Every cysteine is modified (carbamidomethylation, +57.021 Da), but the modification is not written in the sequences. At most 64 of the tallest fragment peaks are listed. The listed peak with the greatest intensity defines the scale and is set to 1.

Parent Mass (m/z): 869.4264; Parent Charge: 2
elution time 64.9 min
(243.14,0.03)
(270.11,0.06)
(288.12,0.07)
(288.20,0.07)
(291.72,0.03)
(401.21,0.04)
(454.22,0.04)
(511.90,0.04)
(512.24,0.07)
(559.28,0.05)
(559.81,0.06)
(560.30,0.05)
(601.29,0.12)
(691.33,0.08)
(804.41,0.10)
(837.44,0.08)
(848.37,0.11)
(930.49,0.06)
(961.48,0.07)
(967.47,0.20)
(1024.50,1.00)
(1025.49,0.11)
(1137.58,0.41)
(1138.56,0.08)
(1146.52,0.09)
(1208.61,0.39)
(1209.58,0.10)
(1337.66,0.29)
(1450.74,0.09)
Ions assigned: 288.20 = y2+ +IR, 691.33 = y5+ +CQD, 804.41 = y6+ +I, 967.47 = y7+ +Y, 1024.50 = y8+ +G, 1137.58 = y9+ +I, 1208.61 = y10+ +A, 1337.66 = y11+ +E, 1450.74 = y12+ +L, 288.12 = b3+ +ESA, 401.21 = b4+ +L, 601.29 = b6+ +EA, 270.11 = b3-H2O+, 512.24 = b5-H2O+, 243.14 = internal LE
Hits:
1. ESALEAIGYICQDIR [0.99]
Modified residues: only the fixed ones; Molecular formula: C74H120N20O26S; Precursor mass error: -1.2 ppm; Explained intensity: 76%; From protein: Importin subunit beta (Fs(2)Ket, O18388); Species: Drosophila melanogaster; Neutral mass: 1736.838 Da; Order not fixed by the main ion series: E1-A3, C11-D13, I14-R15

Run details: Sample species: Drosophila melanogaster. Affinity purification coupled to mass spectrometry was used to identify proteins associated with four Polycomb Response Element DNA-binding factors (Combgap, Psq, Zeste and Adf1) in Drosophila. Nuclear extracts from S2 cells were immunoprecipitated with polyclonal antibodies against each factor or with non-immune rabbit IgG as a control, each in triplicate. Sample conditions: strain: S2 cells; material: nuclear extract; extract: immunoprecipitation eluate. Cleavage enzyme: trypsin. Measured on Orbitrap Fusion Lumos.